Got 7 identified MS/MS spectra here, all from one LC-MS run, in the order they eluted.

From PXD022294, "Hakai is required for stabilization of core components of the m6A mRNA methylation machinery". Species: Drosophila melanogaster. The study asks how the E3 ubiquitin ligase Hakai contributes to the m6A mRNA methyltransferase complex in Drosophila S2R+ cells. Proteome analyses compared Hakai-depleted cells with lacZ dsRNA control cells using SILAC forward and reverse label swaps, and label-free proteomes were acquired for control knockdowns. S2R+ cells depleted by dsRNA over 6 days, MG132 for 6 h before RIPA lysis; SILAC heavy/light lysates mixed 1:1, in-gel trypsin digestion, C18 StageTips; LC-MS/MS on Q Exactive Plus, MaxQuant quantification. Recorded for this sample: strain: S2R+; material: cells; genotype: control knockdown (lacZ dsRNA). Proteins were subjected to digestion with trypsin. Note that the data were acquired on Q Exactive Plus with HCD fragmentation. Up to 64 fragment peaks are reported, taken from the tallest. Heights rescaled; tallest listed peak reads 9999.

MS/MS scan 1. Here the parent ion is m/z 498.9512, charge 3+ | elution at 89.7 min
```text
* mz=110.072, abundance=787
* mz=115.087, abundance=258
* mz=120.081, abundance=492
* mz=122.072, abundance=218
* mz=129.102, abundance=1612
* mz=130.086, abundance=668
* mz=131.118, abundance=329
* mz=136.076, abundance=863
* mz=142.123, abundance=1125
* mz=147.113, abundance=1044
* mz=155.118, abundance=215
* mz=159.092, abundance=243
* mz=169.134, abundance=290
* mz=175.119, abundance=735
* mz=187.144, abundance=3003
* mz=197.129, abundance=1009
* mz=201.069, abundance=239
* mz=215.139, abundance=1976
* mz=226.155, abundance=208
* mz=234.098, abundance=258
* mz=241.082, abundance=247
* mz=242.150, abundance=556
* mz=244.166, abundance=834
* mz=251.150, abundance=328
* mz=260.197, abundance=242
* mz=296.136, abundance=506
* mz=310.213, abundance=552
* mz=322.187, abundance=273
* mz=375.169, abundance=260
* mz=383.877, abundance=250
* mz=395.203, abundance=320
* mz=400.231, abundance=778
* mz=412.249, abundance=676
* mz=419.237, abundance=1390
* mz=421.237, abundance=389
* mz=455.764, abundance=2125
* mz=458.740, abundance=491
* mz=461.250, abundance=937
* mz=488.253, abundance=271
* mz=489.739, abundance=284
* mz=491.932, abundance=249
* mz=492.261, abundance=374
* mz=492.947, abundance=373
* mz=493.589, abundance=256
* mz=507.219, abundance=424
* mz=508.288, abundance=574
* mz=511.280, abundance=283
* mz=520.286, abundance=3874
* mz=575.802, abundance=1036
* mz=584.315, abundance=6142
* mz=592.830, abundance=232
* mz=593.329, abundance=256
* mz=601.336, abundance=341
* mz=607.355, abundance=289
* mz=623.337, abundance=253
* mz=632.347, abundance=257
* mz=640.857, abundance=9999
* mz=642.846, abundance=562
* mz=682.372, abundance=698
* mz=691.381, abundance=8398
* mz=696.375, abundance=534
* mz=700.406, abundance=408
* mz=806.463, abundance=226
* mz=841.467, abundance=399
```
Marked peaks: y1 = 175.119, y4 = 400.231, y8(2+) = 412.249, y9(2+) = 455.764, y10(2+) = 520.286, y11(2+) = 584.315, y12(2+) = 640.857, y13(2+) = 691.381, b2 = 215.139, y8-17 = 806.463, y10-18(2+) = 511.280, y11-17(2+) = 575.802, y13-18(2+) = 682.372, b2-18 = 197.129, b3-18 = 310.213, a2 = 187.144, precursor-18(3+) = 492.947, internal-LQ = 242.150
Best hit: ITLQESPGRIPAGR
Certainty: 99%
Probably mixed in: NPWEKPHVLYGR (3+, m/z 499.27): y3 = 395.203, y4 = 508.288, y5 = 607.355, y7 = 841.467

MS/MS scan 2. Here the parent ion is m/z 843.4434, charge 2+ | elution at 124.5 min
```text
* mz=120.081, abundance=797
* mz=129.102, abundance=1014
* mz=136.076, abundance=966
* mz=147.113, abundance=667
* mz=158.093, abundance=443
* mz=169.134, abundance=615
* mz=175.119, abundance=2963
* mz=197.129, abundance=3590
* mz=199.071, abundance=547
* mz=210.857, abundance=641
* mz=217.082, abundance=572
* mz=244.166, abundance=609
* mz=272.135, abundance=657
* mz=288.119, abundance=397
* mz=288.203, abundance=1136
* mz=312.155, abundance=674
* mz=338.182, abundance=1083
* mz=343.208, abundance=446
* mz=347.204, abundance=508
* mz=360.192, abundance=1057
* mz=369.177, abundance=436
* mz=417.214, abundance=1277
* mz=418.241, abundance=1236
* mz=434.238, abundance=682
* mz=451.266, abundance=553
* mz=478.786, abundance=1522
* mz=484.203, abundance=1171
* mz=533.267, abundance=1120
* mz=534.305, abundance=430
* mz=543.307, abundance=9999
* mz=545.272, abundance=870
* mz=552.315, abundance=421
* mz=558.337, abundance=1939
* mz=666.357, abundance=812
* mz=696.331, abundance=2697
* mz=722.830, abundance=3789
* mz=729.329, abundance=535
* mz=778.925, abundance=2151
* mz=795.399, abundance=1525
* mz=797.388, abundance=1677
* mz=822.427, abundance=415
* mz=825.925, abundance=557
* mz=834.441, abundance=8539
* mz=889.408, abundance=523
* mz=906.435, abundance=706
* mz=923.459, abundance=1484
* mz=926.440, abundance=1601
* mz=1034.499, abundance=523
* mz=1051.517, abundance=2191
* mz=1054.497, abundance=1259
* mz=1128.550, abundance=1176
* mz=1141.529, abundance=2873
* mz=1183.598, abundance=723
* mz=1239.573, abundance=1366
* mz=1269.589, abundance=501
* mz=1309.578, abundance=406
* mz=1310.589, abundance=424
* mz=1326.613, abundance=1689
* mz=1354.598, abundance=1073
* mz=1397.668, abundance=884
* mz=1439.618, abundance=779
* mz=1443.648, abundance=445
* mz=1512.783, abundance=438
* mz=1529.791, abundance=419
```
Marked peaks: y1 = 175.119, y5 = 558.337, y8(2+) = 478.786, y9(2+) = 543.307, y14(2+) = 778.925, b3 = 288.119, b10 = 1128.550, y1-17 = 158.093, y2-17 = 272.135, y9-18(2+) = 534.305, y10-17 = 1183.598, b4-18 = 369.177, precursor-18(2+) = 834.441
Best hit: EASVVDERLEGIVNR
Certainty: 90%

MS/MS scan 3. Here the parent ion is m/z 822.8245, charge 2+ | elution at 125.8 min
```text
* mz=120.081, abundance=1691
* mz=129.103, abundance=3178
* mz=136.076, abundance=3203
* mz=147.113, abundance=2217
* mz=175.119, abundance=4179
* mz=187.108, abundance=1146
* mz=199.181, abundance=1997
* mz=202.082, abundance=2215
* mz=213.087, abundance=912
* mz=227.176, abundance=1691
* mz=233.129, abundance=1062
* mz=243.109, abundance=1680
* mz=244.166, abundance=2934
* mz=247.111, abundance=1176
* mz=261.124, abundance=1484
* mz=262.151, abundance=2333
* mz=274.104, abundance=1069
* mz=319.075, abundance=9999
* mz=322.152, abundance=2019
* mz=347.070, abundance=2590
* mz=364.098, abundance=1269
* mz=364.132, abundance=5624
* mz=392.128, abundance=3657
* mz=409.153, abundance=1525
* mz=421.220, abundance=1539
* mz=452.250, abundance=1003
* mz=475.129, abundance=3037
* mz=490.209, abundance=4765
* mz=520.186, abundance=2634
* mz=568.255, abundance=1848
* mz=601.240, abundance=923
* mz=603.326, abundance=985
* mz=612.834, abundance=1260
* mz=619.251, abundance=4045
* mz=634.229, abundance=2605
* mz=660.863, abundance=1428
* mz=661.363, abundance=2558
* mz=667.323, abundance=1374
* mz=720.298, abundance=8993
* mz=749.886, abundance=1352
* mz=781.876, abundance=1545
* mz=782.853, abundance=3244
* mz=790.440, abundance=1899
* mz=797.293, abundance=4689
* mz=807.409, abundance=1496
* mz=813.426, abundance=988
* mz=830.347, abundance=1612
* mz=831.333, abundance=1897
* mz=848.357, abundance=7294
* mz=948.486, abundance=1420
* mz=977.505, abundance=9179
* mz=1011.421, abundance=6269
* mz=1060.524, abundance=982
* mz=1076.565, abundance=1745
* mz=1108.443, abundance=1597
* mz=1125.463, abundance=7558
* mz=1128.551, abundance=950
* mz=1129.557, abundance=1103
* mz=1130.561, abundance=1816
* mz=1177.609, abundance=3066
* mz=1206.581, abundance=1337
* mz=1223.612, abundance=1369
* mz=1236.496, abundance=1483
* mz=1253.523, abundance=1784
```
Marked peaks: y1 = 175.119, y2 = 262.151, y3 = 490.209, y4 = 619.251, y5 = 720.298, y6 = 848.357, y7 = 1011.421, y8 = 1125.463, y9 = 1253.523, b2 = 392.128, b3 = 520.186, b4 = 634.229, b5 = 797.293, y4-18 = 601.240, y6-18 = 830.347, y6-17 = 831.333, y8-17 = 1108.443, y9-17 = 1236.496, a2 = 364.132, internal-QN = 243.109, Y immonium = 136.076
Best hit: C(nem)YQNYQTEC(nem)SR
Certainty: 99%

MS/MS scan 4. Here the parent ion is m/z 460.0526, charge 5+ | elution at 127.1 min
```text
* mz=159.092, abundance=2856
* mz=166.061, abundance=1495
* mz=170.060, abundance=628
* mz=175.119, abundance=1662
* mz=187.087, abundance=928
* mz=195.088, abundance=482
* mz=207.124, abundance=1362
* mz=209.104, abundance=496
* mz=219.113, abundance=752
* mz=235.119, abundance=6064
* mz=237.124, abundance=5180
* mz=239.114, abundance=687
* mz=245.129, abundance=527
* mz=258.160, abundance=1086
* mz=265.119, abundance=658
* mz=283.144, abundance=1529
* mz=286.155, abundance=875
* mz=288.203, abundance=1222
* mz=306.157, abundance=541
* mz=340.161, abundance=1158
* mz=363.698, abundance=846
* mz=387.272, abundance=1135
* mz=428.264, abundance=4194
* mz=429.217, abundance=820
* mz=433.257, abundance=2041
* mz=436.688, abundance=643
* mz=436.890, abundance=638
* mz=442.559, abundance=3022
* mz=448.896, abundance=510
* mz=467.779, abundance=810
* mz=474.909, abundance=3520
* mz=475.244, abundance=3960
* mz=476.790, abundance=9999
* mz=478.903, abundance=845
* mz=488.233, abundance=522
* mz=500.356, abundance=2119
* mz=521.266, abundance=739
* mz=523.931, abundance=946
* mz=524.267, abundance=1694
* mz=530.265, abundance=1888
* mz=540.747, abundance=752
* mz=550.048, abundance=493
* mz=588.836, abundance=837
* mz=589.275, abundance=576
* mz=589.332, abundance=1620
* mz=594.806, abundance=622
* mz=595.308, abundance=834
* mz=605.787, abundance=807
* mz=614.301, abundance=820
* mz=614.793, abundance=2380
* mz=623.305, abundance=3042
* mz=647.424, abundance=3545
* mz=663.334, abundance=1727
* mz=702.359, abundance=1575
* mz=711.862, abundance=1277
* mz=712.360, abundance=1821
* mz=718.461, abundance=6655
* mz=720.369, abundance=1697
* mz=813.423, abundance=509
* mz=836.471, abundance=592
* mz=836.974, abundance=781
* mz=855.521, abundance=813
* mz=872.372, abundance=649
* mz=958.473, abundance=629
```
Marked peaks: y1 = 175.119, y2 = 288.203, y3 = 387.272, y4 = 500.356, y5 = 647.424, y6 = 718.461, y7 = 855.521, y7(2+) = 428.264, y8(2+) = 476.790, y14(2+) = 836.471, b2 = 286.155, b11(3+) = 448.896, b12-18(2+) = 712.360, a2 = 258.160, internal-PHA = 306.157, internal-TTH = 340.161, internal-PEHLKD = 720.369, W immonium = 159.092, y14(2+) 13C = 836.974
Best hit: VWTTHPEHLKDPHAFLVLR
Certainty: 99%

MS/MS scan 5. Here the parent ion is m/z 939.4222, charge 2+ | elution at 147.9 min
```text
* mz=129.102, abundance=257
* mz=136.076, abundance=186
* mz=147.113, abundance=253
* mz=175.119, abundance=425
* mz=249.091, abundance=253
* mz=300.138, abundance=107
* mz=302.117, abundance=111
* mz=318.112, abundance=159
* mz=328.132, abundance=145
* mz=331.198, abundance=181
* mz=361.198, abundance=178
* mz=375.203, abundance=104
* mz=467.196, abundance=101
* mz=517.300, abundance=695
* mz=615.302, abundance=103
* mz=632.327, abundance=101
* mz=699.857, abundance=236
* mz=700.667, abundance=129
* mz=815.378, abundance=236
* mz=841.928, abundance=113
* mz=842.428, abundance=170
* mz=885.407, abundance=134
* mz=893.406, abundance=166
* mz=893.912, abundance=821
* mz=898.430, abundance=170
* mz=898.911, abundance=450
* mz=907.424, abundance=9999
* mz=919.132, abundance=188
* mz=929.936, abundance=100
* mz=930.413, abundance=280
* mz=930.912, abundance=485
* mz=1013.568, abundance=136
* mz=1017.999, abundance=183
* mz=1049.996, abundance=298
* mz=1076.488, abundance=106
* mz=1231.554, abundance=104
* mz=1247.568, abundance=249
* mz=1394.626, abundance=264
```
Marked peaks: y1 = 175.119, y2 = 361.198, y3 = 517.300, y4 = 632.327, y13(2+) = 815.378, b2 = 249.091, b4 = 467.196, y4-17 = 615.302, y8-17 = 1076.488, y11-17 = 1394.626, b3-18 = 302.117, precursor-64(2+) = 907.424, precursor-18(2+) = 930.413, precursor-17(2+) = 930.912
Best hit: M(ox)TAFFGNNFAEDRWR
Certainty: 90%

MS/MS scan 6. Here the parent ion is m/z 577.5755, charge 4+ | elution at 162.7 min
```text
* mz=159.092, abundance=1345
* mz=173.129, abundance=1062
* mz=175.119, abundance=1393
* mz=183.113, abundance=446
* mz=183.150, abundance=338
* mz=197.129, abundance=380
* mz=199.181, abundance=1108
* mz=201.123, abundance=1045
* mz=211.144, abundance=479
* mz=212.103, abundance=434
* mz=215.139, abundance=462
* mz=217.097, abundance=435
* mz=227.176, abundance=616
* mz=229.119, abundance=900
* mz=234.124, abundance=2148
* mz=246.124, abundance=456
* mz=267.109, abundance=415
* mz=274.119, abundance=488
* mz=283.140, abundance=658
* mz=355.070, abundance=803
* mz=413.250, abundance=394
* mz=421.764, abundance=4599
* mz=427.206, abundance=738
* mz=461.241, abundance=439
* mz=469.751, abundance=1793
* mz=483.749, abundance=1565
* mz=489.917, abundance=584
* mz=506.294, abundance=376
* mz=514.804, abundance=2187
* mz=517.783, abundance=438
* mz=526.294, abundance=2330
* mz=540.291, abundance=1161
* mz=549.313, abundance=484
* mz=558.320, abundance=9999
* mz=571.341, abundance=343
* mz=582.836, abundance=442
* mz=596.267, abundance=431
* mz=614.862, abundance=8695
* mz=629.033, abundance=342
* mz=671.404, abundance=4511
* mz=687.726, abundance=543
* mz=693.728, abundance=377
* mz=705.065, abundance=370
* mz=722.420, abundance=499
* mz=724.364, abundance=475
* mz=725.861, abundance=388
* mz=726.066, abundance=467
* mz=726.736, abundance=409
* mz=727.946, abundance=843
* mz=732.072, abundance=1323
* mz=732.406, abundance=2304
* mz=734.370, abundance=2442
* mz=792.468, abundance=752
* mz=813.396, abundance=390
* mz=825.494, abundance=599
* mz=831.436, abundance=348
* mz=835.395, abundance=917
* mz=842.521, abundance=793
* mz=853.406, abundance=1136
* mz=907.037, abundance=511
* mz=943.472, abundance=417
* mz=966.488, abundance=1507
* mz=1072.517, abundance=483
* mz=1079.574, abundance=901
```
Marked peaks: y1 = 175.119, y7 = 842.521, y7(2+) = 421.764, y8(2+) = 514.804, y9(2+) = 558.320, y10(2+) = 614.862, y11(2+) = 671.404, y12(2+) = 727.946, y13(2+) = 792.468, y14(3+) = 571.341, y15(2+) = 907.037, y17(3+) = 693.728, y18(3+) = 732.072, b2 = 229.119, b5 = 596.267, b6 = 724.364, b7 = 853.406, b7(2+) = 427.206, b8 = 966.488, b8(2+) = 483.749, b9 = 1079.574, b9(2+) = 540.291, y7-17 = 825.494, y7-17(2+) = 413.250, y8-17(2+) = 506.294, y9-18(2+) = 549.313, b7-18 = 835.395, a2 = 201.123, internal-PL-28 = 183.150, internal-LT-18 = 197.129, internal-IL-28 = 199.181, internal-PL = 211.144, internal-LT = 215.139, internal-IL = 227.176, internal-SW-28 = 246.124, internal-EH = 267.109, internal-SW = 274.119, W immonium = 159.092, y18(3+) 13C = 732.406
Best hit: LDEHTKEILISWPLTTVRR
Certainty: 99%

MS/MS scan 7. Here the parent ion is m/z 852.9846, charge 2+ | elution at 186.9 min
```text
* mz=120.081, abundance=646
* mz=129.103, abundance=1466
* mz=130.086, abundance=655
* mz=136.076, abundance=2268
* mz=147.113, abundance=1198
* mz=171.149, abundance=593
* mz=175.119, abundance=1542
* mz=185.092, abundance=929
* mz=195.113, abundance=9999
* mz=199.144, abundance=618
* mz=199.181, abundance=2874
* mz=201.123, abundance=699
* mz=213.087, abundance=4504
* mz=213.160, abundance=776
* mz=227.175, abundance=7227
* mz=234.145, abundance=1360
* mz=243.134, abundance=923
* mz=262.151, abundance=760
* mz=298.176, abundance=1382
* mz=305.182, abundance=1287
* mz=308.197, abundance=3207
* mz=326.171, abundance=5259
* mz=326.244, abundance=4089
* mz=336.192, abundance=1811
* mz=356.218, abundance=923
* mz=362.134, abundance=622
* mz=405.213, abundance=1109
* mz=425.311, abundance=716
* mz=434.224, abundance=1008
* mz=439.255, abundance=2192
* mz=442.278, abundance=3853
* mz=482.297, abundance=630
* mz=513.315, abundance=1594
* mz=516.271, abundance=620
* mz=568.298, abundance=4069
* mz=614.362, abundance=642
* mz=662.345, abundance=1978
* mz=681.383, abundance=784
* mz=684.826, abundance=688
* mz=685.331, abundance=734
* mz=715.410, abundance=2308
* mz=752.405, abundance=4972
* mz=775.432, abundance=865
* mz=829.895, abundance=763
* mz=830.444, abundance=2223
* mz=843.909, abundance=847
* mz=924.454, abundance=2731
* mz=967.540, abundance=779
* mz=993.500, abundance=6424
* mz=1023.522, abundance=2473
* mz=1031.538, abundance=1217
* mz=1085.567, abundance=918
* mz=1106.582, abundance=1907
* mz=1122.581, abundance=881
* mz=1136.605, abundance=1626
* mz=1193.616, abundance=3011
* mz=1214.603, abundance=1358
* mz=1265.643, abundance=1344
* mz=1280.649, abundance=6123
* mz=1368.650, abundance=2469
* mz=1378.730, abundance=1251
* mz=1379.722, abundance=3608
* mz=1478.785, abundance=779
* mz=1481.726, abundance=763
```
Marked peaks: y1 = 175.119, y4 = 442.278, y5 = 513.315, y6 = 614.362, y7 = 715.410, y8 = 830.444, y9 = 993.500, y10 = 1106.582, y11 = 1193.616, y12 = 1280.649, y13 = 1379.722, y14 = 1478.785, b2 = 227.175, b3 = 326.244, b4 = 425.311, a2 = 199.181, Y immonium = 136.076
Best hit: LLVVSSLYDTTAPLGR
Certainty: 90%